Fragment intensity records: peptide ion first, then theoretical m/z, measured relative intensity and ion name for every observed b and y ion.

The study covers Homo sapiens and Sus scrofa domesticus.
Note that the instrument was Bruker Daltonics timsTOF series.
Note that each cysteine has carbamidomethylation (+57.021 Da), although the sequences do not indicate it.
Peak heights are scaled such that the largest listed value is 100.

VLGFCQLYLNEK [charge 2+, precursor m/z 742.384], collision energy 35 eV
390.198|64 "y3"
503.282|74 "y4"
666.346|94 "y5"
705.339|100 "b6"
779.430|15 "y6"
907.488|74 "y7"
1067.519|86 "y8"
1094.570|53 "b9"
1271.609|78 "y10"

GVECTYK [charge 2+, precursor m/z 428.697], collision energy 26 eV
286.140|29 "b3"
310.176|55 "y2"
411.224|35 "y3"
547.218|27 "b5"
571.254|76 "y4"
700.297|100 "y5"

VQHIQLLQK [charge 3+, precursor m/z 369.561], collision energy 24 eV
275.171|46 "y2"
365.193|100 "b3"
388.255|60 "y3"
478.277|23 "b4"
501.340|36 "y4"
606.336|27 "b5"
629.398|12 "y5"
719.420|39 "b6"
742.482|19 "y6"
879.541|29 "y7"

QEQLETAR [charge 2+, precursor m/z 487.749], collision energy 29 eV
347.204|44 "y3"
386.167|33 "b3"
476.246|79 "y4"
589.330|100 "y5"
717.389|92 "y6"
846.432|35 "y7"

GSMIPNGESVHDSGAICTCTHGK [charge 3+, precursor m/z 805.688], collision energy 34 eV
276.101|40 "b3"
341.193|29 "y3"
389.185|62 "b4"
442.241|53 "y4"
596.266|64 "y11 2+"
602.271|51 "y5"
656.285|55 "b13 2+"
771.843|52 "y14 2+"
786.345|34 "b8"
863.350|34 "y7"
1013.939|100 "y19 2+"
1070.481|54 "y20 2+"
1191.525|34 "y11"

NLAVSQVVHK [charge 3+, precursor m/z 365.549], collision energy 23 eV
284.172|68 "y2"
299.171|44 "b3"
349.203|100 "y6 2+"
383.240|45 "y3"
398.240|66 "b4"
398.737|63 "y7 2+"
434.256|76 "y8 2+"
474.767|87 "b9 2+"
482.309|98 "y4"
485.272|7 "b5"
610.367|76 "y5"
697.399|94 "y6"
796.468|17 "y7"
867.505|47 "y8"

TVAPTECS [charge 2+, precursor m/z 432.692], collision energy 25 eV
266.081|32 "y2"
272.160|67 "b3"
395.123|32 "y3"
470.261|42 "b5"
593.224|100 "y5"
599.304|49 "b6"
664.261|29 "y6"
759.334|21 "b7"

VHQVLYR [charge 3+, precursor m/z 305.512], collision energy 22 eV
237.135|39 "b2"
338.182|72 "y2"
365.193|100 "b3"
408.230|19 "y6 2+"
451.266|29 "y3"
464.262|24 "b4"
550.335|13 "y4"
678.393|13 "y5"

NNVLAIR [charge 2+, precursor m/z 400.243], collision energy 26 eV
229.093|19 "b2"
288.203|21 "y2"
328.162|23 "b3"
359.240|44 "y3"
472.324|100 "y4"
571.393|26 "y5"
685.436|9 "y6"

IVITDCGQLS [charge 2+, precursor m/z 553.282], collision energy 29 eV
213.160|93 "b2"
427.292|41 "b4"
542.318|22 "b5"
564.245|77 "y5"
702.349|67 "b6"
759.371|100 "b7"
887.429|48 "b8"
992.472|58 "y9"
1000.513|27 "b9"

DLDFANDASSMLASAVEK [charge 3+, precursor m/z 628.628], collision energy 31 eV
276.155|100 "y2"
344.145|68 "b3"
375.224|71 "y3"
562.251|57 "b5"
604.330|65 "y6"
717.414|62 "y7"
848.455|42 "y8"
862.358|47 "b8"
935.487|82 "y9"

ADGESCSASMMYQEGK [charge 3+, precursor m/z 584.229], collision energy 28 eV
333.177|100 "y3"
460.167|63 "b5"
461.235|34 "y4"
620.198|50 "b6"
624.299|90 "y5"
646.259|50 "y11 2+"
707.230|70 "b7"
755.339|48 "y6"
778.267|55 "b8"
865.299|59 "b9"
886.380|40 "y7"
973.412|93 "y8"
996.340|44 "b10"
1044.449|35 "y9"